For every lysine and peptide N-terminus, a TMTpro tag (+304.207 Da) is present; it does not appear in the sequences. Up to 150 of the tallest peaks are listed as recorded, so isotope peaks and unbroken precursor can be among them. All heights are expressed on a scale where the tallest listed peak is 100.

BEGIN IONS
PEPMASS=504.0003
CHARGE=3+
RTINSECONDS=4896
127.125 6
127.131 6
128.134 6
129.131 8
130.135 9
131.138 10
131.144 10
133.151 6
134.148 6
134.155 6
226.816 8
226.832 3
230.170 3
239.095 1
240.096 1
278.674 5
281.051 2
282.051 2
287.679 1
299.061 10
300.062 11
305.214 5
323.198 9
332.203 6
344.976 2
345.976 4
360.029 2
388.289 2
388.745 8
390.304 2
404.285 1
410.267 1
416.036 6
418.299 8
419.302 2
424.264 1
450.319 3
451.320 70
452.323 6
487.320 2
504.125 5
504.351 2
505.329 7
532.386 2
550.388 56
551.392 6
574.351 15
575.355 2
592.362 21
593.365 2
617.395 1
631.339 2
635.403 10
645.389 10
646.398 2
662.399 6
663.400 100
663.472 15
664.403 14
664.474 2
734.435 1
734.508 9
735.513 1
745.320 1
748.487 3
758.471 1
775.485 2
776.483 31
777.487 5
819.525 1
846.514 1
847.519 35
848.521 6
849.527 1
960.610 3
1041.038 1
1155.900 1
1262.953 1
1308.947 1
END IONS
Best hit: LSSAIALVK
Match confidence: very high
Chemical formula: C57[13C]14H126N12[15N]4O18
Theoretical neutral mass: 1508.9787 Da
Mass error: +0.2 ppm
Protein match: Sensory/regulatory protein RpfC (Bd3430, Q6MHV5)
Organism: Bdellovibrio bacteriovorus
Peak annotations: 451.320: y(1) | 550.388: y(2) | 663.472: y(3) | 734.508: y(4) | 418.299: b(1) | 592.362: b(3) | 663.400: b(4) | 776.483: b(5) | 847.519: b(6) | 960.610: b(7) | 487.320: b(2)-H2O | 574.351: b(3)-H2O | 645.389: b(4)-H2O | 758.471: b(5)-H2O | 390.304: a(1) | 635.403: a(4) | 748.487: a(5) | 819.525: a(6) | 305.214: cleaved tag | 127.125: reporter | 127.131: reporter | 128.134: reporter | 129.131: reporter | 130.135: reporter | 131.138: reporter | 131.144: reporter | 133.151: reporter | 134.148: reporter | 134.155: reporter | 419.302: b(1) isotope | 452.323: y(1) isotope | 551.392: y(2) isotope | 575.355: b(3)-H2O isotope | 593.365: b(3) isotope | 646.398: b(4)-H2O isotope | 664.403: b(4) isotope | 664.474: y(3) isotope | 735.513: y(4) isotope | 777.487: b(5) isotope | 848.521: b(6) isotope | 849.527: b(6) 2nd isotope

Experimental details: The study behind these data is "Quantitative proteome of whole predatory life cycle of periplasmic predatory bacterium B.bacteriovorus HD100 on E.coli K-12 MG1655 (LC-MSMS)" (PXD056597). Source organism: Bdellovibrio bacteriovorus HD100. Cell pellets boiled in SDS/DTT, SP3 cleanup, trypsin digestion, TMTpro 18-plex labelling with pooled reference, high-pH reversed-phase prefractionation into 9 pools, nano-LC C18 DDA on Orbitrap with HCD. Sample conditions: strain: HD100 and K-12 MG1655; material: cell pellet; genotype: wild type; medium: Ca/HEPES buffer. The enzyme used for digestion was trypsin. MS used: Orbitrap Fusion Lumos.